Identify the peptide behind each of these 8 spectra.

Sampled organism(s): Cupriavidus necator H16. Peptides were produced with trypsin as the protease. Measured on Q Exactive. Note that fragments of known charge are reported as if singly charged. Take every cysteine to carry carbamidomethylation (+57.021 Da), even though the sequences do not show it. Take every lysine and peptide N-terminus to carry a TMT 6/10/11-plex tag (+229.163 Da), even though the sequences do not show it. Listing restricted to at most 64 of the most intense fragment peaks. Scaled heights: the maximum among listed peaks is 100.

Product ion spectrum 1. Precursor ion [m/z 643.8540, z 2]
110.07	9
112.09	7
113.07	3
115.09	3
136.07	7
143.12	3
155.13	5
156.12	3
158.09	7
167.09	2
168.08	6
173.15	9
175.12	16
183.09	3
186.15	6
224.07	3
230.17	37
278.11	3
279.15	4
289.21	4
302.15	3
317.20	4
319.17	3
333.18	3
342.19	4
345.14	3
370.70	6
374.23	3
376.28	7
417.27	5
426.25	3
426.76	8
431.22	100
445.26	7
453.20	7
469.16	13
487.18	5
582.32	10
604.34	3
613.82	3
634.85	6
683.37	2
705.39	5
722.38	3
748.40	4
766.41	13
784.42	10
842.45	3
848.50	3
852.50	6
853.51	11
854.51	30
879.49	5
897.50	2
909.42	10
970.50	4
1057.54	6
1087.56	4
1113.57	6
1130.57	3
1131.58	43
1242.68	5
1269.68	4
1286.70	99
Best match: SGAHTTIASGR, secure
Intensity explained: 44%
Organism: Cupriavidus necator
Order not fixed by the main ion series: S9-G10
What each peak is: Imm-H 110.07; Imm-R-NH3 112.09; y1-NH3 158.09; y1 175.12; cleaved tag 230.17; a1 289.21; y3-NH3 302.15; b1 317.20; y3 319.17; b5-H2O^2+ 333.18; b5^2+ 342.19; b2 374.23; a3 417.27; b3 445.26; b4 582.32; y6 604.34; parent-H2O^2+ 634.85; b5 683.37; y7 705.39; b6-H2O 766.41; b6 784.42; y8 842.45; b7-H2O 879.49; b7 897.50; y10 970.50; parent 1286.70

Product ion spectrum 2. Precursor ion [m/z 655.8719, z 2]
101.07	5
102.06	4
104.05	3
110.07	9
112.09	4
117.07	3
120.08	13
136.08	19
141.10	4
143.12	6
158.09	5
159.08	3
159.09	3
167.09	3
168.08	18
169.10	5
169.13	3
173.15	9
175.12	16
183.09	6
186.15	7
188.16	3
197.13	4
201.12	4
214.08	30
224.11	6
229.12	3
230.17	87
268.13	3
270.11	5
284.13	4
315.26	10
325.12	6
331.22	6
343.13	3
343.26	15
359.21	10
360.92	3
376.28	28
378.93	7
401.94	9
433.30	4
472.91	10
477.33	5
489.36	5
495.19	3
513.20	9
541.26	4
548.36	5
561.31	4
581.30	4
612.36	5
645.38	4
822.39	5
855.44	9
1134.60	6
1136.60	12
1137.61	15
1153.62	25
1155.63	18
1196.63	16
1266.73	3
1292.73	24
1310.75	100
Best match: ETTM[+15.9949]NIK, probable
Intensity explained: 36%
Organism: Cupriavidus necator
Order not fixed by the main ion series: M4-N5
What each peak is: Imm-E 102.06; Imm-M 104.05; cleaved tag 230.17; a1 331.22; b1 359.21; y1 376.28; y2 489.36; b3 561.31; b5 822.39; parent 1310.75

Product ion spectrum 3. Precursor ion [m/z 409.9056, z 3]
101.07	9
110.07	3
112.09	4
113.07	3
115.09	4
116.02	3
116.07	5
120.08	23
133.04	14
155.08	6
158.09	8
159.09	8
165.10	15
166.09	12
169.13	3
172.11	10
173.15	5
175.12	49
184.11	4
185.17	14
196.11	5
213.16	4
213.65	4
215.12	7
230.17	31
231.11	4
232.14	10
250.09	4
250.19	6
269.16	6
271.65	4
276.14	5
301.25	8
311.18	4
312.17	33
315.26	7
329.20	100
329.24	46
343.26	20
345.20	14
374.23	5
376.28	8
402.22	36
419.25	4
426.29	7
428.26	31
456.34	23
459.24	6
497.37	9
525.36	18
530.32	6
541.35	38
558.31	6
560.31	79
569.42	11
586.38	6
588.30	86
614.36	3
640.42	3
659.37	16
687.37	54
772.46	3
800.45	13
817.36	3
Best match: DGWVLVPGR, secure
Intensity explained: 68%
Organism: Cupriavidus necator
Order not fixed by the main ion series: none
What each peak is: Imm-R-NH3 112.09; internal PG 155.08; y1-NH3 158.09; Imm-W 159.09; y3^2+ 165.10; y1 175.12; internal VL-CO 185.17; internal VL 213.16; y2-NH3 215.12; cleaved tag 230.17; y2 232.14; y3-H2O 311.18; y3-NH3 312.17; y3 329.20; b1 345.20; a2 374.23; b2 402.22; y4 428.26; y5 541.35; a3 560.31; b3 588.30; parent^2+ 614.36; y6 640.42; a4 659.37; b4 687.37; a5 772.46; b5 800.45

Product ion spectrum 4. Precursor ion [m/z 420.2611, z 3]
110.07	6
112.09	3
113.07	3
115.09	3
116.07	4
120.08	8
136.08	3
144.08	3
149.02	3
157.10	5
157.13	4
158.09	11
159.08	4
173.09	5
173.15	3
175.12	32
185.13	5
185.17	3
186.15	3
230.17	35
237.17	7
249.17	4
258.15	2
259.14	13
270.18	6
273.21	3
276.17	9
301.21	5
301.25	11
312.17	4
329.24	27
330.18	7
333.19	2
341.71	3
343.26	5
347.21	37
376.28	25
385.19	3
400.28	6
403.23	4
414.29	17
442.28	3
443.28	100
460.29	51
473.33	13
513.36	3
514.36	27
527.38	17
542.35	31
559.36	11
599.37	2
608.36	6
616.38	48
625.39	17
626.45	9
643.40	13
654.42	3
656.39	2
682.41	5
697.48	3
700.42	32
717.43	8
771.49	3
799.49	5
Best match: VNVTGVLATR, secure
Intensity explained: 75%
Organism: Cupriavidus necator
Order not fixed by the main ion series: none
What each peak is: Imm-R-NH3 112.09; internal GV 157.10; internal LA-CO 157.13; y1-NH3 158.09; internal TG 159.08; internal AT 173.09; y1 175.12; internal LA 185.13; cleaved tag 230.17; internal VTG 258.15; y2-NH3 259.14; internal GVL 270.18; y2 276.17; a1 301.25; b1 329.24; y3-NH3 330.18; y3 347.21; y4-H2O 442.28; b2 443.28; y4 460.29; a3 514.36; b3 542.35; y5 559.36; y6 616.38; b4-H2O 625.39; b4 643.40; b5-H2O 682.41; b5 700.42; y7 717.43; a6 771.49; b6 799.49

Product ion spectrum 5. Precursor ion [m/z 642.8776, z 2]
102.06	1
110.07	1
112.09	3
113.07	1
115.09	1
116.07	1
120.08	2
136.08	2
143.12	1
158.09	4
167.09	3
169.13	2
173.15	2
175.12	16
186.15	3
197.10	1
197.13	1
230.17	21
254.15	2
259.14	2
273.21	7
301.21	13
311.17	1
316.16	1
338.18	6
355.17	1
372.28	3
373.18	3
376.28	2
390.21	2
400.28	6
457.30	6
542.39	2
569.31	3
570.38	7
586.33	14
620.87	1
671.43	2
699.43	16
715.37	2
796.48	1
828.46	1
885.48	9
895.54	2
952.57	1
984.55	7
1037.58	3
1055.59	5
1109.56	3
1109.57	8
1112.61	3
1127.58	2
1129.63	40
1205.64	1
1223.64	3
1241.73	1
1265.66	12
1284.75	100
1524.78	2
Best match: AVGIEPVGGTR, secure
Intensity explained: 69%
Order not fixed by the main ion series: G9-T10
What each peak is: Imm-E 102.06; Imm-R-NH3 112.09; y1-NH3 158.09; y1 175.12; cleaved tag 230.17; internal PVG 254.15; y2-NH3 259.14; a1 273.21; b1 301.21; internal PVGG 311.17; y3-NH3 316.16; a2 372.28; y4-NH3 373.18; y4 390.21; b2 400.28; b3 457.30; a4 542.39; y6-NH3 569.31; b4 570.38; y6 586.33; a5 671.43; b5 699.43; y7 715.37; b6 796.48; y8 828.46; y9 885.48; b7 895.54; b8 952.57; y10 984.55; parent 1284.75

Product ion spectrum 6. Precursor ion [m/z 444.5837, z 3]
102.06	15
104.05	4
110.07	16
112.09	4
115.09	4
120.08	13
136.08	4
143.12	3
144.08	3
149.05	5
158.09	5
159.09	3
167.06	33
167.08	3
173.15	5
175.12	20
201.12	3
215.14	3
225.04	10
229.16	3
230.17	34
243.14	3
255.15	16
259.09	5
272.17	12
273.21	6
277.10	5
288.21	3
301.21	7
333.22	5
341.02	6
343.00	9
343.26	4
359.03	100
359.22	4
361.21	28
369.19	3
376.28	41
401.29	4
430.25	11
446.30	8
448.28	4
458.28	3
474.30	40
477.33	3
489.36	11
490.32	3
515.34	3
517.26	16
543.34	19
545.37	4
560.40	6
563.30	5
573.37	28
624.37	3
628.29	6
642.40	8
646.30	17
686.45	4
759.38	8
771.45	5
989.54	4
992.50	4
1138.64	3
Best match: MIVIEMNPR, secure
Intensity explained: 40%
Organism: Cupriavidus necator
Order not fixed by the main ion series: M6-N7
What each peak is: Imm-E 102.06; Imm-M 104.05; Imm-R-NH3 112.09; y1-NH3 158.09; y1 175.12; cleaved tag 230.17; y2-NH3 255.15; y2 272.17; a1 333.22; b1 361.21; y3-NH3 369.19; a2 446.30; b2 474.30; y4 517.26; a3 545.37; b3 573.37; y5-H2O 628.29; y5 646.30; b4 686.45; y6 759.38

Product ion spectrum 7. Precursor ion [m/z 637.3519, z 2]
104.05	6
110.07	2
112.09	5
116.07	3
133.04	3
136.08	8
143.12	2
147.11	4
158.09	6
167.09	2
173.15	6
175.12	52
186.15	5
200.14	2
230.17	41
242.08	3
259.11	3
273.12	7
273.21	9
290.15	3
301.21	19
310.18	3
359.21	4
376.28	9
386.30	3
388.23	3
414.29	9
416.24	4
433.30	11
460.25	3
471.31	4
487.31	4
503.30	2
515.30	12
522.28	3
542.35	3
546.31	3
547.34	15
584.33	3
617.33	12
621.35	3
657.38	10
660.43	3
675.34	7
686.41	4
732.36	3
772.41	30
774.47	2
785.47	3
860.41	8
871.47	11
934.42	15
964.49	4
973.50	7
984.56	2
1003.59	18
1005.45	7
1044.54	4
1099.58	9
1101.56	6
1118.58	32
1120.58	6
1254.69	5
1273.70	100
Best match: ALGADDVIDR, secure
Intensity explained: 59%
Organism: Cupriavidus necator
Order not fixed by the main ion series: none
What each peak is: Imm-R-NH3 112.09; y1-NH3 158.09; y1 175.12; cleaved tag 230.17; y2-NH3 273.12; a1 273.21; y2 290.15; b1 301.21; a2 386.30; b2 414.29; b3 471.31; b4 542.35; y5 617.33; b5 657.38; y6 732.36; b6 772.41; y8 860.41; b7 871.47; y9 973.50; b8 984.56; b9 1099.58; parent 1273.70

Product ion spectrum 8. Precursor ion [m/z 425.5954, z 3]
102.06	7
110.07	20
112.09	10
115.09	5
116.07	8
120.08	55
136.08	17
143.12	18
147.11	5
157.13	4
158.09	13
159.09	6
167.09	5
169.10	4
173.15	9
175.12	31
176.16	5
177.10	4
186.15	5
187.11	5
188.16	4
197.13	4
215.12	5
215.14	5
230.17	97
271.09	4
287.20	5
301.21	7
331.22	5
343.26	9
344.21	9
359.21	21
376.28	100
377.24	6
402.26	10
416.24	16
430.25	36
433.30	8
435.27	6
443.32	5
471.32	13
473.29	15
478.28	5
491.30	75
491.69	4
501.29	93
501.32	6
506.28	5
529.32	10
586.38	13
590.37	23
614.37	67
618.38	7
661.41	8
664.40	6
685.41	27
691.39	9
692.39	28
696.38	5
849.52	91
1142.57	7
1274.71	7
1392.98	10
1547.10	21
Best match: EAALAVDK, secure
Intensity explained: 52%
Organism: Cupriavidus necator
Order not fixed by the main ion series: none
What each peak is: Imm-E 102.06; cleaved tag 230.17; a1 331.22; b1 359.21; y1 376.28; a2 402.26; b2 430.25; a3 473.29; y2 491.30; b3 501.29; a4 586.38; y3 590.37; b4 614.37; y4 661.41; b5 685.41